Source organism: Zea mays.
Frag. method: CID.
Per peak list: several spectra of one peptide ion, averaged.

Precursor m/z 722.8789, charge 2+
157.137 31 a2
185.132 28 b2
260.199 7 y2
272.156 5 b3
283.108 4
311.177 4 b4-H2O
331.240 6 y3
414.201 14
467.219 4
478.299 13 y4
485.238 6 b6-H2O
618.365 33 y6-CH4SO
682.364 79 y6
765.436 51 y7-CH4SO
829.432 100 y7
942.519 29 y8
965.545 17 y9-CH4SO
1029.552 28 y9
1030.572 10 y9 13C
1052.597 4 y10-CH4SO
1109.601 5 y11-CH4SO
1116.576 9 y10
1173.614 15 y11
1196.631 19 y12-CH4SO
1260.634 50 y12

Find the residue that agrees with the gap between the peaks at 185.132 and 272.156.
For a gap of 87.024, the match is serine (S), with residue mass 87.032.

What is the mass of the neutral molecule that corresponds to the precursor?
The calculation (m/z − 1.00728) × 2 returns 1443.743 Da.

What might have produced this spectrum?
* ALSGSSLFGM[Oxidation]FALK - firm, 99%

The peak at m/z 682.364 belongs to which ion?
m/z 682.364 is identified as y6, representing the last 6 residues (GMFALK), charge 1+.